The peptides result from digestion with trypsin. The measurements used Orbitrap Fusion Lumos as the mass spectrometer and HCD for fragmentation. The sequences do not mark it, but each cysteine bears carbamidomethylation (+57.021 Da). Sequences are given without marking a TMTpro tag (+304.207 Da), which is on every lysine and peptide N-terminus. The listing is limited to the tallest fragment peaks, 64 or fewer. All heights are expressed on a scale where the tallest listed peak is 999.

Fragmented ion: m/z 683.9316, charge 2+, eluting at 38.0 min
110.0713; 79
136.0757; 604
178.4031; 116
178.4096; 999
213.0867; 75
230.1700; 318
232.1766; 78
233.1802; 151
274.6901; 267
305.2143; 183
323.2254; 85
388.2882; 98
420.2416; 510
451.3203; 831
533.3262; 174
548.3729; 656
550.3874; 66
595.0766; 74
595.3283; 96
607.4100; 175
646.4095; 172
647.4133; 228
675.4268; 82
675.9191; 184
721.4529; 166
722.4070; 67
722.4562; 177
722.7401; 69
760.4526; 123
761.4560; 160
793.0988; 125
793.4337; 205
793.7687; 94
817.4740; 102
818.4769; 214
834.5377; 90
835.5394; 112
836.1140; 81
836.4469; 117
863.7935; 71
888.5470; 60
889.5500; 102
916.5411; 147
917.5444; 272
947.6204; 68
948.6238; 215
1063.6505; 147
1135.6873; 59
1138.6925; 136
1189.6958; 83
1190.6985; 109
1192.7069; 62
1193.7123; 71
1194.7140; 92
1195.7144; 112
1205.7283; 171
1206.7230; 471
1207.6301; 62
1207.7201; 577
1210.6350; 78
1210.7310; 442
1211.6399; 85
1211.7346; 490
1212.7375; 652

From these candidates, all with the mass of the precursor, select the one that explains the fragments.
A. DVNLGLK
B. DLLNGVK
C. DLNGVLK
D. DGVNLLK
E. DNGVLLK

Answer: B
Totals of matched b and y ions: 4 for A, 12 for B, 6 for C, 4 for D and 4 for E.

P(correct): 0.99
Fragment ions: y1 451.3203; y2 550.3874; y3 607.4100; y4 721.4529; y5 834.5377; y6 947.6204; b1 420.2416; b2 533.3262; b3 646.4095; b4 760.4526; b5 817.4740; b6 916.5411; a6 888.5470; cleaved tag 305.2143